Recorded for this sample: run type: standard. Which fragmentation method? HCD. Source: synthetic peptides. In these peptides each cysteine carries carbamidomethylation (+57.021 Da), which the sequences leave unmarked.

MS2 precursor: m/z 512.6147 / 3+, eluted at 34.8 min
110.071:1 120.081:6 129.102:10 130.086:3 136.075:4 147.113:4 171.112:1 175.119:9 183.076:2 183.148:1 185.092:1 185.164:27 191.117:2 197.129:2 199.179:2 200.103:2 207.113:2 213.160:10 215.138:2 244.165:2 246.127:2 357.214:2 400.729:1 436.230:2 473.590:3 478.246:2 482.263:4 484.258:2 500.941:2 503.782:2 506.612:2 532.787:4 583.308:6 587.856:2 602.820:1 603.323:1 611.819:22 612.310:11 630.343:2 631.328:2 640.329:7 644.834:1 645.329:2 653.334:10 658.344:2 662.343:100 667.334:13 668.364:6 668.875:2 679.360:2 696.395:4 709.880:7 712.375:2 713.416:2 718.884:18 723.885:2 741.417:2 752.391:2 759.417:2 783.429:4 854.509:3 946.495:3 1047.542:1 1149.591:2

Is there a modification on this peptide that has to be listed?
None to report.

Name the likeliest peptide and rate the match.
1) VLTGTTYSPWRVR [firm, 99%]

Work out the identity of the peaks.
136.075 immonium Y, 175.119 y1, 185.092 int SP, 185.164 a2, 197.129 int LT-H2O, 213.160 b2, 215.138 int LT, 357.214 y5++, 400.729 y6++, 482.263 y7++, 506.612 precursor-H2O+++, 532.787 y8++, 583.308 y9++, 602.820 y10-H2O++, 603.323 y10-H2O++ 13C, 611.819 y10++, 653.334 y11-H2O++, 662.343 y11++, 696.395 y5-NH3, 709.880 y12-H2O++, 713.416 y5, 718.884 y12++, 783.429 y6-NH3, 946.495 y7-NH3, 1047.542 y8-NH3

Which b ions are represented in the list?
b2.

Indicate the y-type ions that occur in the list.
y1, y5, y6, y7, y8, y9, y10, y11 and y12.